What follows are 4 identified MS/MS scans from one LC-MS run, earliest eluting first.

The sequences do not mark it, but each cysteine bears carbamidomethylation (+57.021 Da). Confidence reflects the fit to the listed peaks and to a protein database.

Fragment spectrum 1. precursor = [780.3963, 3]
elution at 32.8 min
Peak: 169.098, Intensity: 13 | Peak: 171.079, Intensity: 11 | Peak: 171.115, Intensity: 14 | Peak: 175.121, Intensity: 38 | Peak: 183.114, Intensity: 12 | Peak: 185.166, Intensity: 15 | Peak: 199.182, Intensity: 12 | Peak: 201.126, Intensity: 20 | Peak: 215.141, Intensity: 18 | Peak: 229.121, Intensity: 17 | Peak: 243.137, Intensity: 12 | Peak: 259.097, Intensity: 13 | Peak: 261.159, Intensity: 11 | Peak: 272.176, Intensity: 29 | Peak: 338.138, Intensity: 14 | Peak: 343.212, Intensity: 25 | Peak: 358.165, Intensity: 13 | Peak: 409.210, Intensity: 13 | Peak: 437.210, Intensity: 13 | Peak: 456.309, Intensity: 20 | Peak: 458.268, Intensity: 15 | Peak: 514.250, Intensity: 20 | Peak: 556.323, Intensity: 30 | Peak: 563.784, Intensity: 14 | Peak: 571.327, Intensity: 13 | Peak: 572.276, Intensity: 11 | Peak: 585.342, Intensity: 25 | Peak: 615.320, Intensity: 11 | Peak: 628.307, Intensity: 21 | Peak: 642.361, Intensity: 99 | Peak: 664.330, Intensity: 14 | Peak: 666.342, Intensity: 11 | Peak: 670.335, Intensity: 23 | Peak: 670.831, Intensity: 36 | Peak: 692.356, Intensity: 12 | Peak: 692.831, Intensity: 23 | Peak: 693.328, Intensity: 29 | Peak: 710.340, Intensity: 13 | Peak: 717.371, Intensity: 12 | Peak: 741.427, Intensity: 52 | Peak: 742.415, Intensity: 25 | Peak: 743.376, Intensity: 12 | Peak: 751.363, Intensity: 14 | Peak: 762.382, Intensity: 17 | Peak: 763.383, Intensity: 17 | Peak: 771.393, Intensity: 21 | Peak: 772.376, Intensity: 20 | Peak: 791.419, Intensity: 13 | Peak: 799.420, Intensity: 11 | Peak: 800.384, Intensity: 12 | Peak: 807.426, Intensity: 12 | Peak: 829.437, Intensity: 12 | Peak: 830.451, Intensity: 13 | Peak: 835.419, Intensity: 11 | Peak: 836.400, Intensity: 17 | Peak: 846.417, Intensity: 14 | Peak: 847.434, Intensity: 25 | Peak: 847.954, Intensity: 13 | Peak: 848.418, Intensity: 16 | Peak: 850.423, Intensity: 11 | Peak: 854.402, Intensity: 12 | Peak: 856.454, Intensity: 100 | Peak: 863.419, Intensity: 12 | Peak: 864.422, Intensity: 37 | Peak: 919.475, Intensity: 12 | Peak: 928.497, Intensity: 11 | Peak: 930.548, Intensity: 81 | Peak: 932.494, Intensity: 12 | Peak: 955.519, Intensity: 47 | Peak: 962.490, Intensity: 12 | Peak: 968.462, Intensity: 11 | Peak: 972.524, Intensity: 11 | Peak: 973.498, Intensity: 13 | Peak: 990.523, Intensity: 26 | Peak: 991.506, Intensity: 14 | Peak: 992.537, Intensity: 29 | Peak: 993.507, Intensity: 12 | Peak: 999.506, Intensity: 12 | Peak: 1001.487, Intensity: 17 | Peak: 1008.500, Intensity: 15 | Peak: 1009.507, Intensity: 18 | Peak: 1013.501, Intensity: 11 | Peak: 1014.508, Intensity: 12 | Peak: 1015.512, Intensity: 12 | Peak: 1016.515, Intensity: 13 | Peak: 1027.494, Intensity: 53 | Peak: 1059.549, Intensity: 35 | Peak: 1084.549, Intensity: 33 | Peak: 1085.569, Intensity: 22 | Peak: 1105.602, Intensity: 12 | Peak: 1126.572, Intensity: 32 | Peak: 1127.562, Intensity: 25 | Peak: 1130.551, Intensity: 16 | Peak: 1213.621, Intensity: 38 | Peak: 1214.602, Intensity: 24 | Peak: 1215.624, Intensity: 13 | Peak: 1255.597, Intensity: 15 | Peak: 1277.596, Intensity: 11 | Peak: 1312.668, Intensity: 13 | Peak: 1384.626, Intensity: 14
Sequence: KHPDADSLYVEEVDVGEIAPR
Probability correct: 0.99
Precursor error: +9.8 ppm
Bond coverage: 12 of 20
From protein: Aminoacyl tRNA synthase complex-interacting multifunctional protein 1 (AIMP1, Q12904)
Neutral mass: 2338.167 Da
Labelled peaks: 175.12 [y1] | 272.18 [y2] | 343.21 [y3] | 358.17 [internal VEE] | 514.25 [b9^2] | 563.78 [b10^2] | 585.34 [y5] | 628.31 [b11^2] | 642.36 [y6] | 692.83 [b12^2] | 693.33 [b12^2 iso1] | 741.43 [y7] | 829.44 [y15-H2O^2] | 846.42 [b8-H2O] | 856.45 [y8] | 864.42 [b8] | 955.52 [y9] | 1027.49 [b9] | 1084.55 [y10] | 1126.57 [b10] | 1213.62 [y11] | 1255.60 [b11] | 1312.67 [y12] | 1384.63 [b12]

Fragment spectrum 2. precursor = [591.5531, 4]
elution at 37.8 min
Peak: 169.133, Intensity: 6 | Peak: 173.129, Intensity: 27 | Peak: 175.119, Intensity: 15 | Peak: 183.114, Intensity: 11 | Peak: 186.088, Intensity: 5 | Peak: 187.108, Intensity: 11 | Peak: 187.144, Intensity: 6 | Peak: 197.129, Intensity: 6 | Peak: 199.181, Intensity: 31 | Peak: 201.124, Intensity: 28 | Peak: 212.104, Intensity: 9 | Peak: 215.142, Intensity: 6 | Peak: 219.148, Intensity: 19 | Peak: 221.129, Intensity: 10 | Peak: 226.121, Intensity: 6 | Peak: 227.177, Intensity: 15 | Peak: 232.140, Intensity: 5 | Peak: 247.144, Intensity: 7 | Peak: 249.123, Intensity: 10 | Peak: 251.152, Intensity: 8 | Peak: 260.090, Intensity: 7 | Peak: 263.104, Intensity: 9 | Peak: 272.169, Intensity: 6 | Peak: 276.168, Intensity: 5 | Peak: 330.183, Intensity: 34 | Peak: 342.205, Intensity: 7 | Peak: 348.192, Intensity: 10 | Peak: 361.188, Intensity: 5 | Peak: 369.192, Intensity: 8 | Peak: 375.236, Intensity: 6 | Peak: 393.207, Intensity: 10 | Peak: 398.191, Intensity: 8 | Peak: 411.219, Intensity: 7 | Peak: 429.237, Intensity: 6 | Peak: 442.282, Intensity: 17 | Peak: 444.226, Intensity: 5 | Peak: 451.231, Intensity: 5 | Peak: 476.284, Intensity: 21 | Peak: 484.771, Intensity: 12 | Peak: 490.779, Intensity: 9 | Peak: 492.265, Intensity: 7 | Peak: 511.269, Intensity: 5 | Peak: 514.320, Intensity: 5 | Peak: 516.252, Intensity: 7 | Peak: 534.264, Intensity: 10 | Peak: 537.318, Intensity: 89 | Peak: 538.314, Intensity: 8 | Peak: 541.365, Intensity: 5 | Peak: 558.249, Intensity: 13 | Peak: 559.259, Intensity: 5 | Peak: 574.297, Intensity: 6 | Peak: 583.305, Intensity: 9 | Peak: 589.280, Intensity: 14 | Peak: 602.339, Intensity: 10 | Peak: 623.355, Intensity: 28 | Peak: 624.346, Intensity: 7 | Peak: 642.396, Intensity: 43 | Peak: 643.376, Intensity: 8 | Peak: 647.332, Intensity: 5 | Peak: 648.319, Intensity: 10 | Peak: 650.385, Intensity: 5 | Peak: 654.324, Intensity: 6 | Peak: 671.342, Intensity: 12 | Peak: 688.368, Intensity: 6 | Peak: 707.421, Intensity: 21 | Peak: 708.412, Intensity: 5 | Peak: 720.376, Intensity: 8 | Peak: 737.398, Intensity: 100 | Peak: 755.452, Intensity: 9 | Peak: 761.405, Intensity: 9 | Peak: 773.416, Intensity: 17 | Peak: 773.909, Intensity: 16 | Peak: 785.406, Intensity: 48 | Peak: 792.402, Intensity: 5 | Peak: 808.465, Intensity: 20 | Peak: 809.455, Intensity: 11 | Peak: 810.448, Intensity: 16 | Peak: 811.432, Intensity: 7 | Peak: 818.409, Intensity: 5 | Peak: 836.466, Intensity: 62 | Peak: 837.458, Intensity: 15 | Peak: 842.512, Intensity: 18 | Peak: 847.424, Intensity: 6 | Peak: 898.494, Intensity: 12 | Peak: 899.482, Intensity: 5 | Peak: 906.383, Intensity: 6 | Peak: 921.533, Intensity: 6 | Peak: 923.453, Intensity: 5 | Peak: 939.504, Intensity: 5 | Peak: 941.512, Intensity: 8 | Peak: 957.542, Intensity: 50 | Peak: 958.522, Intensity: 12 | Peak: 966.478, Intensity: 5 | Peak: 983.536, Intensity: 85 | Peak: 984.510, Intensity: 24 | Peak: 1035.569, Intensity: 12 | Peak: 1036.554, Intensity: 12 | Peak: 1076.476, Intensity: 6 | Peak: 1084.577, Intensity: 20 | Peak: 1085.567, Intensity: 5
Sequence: DKENALM(ox)PNWLHLPVGYHGR
Probability correct: 0.90
Precursor error: +8.1 ppm
Bond coverage: 9 of 19
From protein: Fumarylacetoacetase (FAH, P16930)
Neutral mass: 2362.183 Da
Labelled peaks: 175.12 [y1] | 226.12 [b2-H2O] | 232.14 [y2] | 393.21 [y7^2] | 558.25 [b5] | 589.28 [y5] | 671.34 [b6] | 773.42 [y13^2] | 785.41 [y7] | 898.49 [y8] | 1035.57 [y9]
Further peaks fit a co-eluting peptide: VTFVNFTVTR (2+), giving 201.12 [b2] | 276.17 [y2] | 348.19 [b3] | 375.24 [y3] | 476.28 [y4] | 623.36 [y5] | 737.40 [y6] | 836.47 [y7] | 983.54 [y8] | 1084.58 [y9]

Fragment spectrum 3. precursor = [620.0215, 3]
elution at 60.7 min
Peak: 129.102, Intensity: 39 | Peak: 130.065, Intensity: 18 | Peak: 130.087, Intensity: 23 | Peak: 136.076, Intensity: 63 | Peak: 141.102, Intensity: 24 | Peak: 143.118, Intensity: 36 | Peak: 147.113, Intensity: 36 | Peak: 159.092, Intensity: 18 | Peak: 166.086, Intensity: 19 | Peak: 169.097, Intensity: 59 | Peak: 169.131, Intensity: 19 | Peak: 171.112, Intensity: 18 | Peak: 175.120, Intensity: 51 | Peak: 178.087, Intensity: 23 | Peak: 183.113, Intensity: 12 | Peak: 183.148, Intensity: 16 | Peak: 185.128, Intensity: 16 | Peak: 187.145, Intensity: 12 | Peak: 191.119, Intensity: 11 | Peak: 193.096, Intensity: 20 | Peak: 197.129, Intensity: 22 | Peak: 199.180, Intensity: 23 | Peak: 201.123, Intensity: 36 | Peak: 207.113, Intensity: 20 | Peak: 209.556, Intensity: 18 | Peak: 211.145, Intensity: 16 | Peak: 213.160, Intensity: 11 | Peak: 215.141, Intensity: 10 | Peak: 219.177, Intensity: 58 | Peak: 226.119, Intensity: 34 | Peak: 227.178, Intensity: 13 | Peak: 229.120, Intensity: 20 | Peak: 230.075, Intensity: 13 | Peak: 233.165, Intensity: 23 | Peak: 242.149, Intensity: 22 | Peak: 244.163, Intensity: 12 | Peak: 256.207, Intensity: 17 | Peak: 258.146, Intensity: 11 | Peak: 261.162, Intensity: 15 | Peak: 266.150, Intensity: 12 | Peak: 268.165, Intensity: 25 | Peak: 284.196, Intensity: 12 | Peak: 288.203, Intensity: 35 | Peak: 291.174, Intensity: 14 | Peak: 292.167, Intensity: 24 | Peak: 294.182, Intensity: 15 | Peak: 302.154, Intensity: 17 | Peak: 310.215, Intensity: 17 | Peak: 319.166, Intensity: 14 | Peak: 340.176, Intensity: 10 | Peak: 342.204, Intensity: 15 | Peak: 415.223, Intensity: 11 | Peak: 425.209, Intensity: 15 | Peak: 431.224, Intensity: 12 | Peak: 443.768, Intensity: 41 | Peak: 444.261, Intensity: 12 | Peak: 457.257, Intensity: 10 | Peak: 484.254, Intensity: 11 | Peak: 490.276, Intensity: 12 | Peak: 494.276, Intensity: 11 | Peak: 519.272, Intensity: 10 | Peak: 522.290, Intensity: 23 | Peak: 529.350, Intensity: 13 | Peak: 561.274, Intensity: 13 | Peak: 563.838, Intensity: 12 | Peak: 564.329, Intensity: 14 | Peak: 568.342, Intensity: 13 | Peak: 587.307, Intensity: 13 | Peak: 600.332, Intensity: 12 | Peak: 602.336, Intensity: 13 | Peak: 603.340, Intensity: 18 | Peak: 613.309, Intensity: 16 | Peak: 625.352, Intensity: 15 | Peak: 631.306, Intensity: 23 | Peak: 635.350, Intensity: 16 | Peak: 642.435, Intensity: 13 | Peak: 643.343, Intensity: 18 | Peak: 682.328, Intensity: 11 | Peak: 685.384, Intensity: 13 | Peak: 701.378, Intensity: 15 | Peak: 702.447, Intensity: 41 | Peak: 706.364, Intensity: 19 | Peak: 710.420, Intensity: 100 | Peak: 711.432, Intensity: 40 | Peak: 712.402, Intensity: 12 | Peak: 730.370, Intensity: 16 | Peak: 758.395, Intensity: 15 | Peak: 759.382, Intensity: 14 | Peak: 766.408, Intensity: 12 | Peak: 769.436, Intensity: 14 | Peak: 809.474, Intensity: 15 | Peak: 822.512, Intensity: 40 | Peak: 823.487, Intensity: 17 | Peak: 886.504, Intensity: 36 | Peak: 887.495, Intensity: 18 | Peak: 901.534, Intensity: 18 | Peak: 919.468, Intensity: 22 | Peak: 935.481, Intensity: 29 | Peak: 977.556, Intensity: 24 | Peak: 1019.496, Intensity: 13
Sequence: LGMIAGGTGITPM(ox)LQLIR
Probability correct: 0.90
Precursor error: +11.3 ppm
Bond coverage: 10 of 17
Neutral mass: 1857.043 Da
Labelled peaks: 143.12 [a2] | 171.11 [b2] | 175.12 [y1] | 288.20 [y2] | 302.15 [b3] | 443.77 [y7^2] | 529.35 [y4] | 600.33 [b7] | 642.44 [y5] | 701.38 [b8] | 758.40 [b9] | 886.50 [y7]

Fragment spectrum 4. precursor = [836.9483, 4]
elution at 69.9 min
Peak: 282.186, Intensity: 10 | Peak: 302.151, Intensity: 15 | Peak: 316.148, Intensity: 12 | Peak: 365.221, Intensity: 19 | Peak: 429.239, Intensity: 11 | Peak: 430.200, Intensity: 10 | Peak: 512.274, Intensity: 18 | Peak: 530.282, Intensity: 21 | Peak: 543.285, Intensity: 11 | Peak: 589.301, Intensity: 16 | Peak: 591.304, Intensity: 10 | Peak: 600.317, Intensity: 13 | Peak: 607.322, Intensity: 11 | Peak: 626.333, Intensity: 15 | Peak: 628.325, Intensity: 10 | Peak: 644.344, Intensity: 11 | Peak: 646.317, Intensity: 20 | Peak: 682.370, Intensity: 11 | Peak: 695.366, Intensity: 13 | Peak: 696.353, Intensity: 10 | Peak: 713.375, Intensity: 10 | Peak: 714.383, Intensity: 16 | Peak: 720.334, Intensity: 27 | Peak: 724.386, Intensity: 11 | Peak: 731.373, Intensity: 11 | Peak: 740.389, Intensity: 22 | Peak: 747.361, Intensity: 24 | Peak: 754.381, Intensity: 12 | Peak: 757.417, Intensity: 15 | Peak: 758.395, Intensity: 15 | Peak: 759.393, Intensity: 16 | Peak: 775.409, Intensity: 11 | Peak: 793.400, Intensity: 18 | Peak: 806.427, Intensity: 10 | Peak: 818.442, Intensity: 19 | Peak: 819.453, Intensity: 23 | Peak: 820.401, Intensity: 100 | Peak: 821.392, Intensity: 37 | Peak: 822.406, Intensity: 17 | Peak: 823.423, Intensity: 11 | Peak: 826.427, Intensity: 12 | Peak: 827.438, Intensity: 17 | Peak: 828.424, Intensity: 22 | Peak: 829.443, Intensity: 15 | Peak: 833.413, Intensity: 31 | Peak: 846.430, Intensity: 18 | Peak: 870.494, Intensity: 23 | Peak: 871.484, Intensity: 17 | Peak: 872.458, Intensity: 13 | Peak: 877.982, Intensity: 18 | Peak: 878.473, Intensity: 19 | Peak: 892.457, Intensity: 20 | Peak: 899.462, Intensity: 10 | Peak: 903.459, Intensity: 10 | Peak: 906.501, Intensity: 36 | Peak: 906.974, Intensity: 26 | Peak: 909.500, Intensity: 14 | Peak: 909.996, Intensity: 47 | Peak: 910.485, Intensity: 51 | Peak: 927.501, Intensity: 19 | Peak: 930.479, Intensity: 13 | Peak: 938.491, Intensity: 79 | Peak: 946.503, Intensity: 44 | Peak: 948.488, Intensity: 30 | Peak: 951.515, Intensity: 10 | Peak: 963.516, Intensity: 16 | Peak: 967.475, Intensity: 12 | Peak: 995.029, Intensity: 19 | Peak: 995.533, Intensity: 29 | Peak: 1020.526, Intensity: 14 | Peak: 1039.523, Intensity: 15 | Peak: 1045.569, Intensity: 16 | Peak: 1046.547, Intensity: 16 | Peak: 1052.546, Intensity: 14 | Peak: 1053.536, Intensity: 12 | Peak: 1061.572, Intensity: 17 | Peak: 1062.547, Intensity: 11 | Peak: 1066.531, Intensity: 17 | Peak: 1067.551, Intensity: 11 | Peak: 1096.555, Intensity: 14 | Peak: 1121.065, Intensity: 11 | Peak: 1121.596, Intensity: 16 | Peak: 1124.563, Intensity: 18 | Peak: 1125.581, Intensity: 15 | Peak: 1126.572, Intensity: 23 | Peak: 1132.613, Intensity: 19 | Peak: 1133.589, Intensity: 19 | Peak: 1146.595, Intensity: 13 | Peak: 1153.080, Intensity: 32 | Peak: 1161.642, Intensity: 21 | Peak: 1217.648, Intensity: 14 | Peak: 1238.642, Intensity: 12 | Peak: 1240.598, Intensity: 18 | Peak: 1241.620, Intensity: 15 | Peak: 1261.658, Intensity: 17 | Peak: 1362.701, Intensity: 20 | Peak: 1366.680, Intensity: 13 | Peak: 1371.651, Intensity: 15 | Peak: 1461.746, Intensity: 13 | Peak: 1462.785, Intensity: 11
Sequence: TITDVINIGIGGSDLGPLM(ox)VTEALKPYSSGGPR
Probability correct: 0.99
Precursor error: +9.2 ppm
Bond coverage: 16 of 32
From protein: Glucose-6-phosphate isomerase (GPI, P06744)
Neutral mass: 3343.764 Da
Labelled peaks: 316.15 [internal TDV] | 512.27 [b5-H2O] | 530.28 [b5] | 740.39 [b7-NH3] | 757.42 [b7] | 820.40 [y8] | 870.49 [b8] | 909.50 [b9-H2O] | 910.49 [b9-NH3] | 927.50 [b9] | 930.48 [y9-H2O] | 938.49 [y18^2] | 948.49 [y9] | 995.03 [y19^2] | 995.53 [y19^2 iso1] | 1052.55 [y20^2] | 1061.57 [y10] | 1124.56 [y22^2] | 1132.61 [y11] | 1153.08 [y23^2] | 1261.66 [y12] | 1362.70 [y13] | 1461.75 [y14]

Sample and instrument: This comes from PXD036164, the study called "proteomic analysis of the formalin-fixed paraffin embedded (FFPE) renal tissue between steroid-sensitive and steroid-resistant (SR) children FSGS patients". The biological material was derived from Homo sapiens. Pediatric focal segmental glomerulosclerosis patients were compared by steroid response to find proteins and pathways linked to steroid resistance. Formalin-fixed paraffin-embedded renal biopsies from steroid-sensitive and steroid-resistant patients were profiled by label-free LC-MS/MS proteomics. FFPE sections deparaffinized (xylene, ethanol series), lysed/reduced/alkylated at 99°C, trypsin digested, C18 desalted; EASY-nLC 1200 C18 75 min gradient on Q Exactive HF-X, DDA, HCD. Recorded for this sample: material: kidney biopsy, formalin-fixed paraffin-embedded; clinical group: focal segmental glomerulosclerosis (children). The peptides come from proteins digested with trypsin. MS2 fragmentation method: HCD.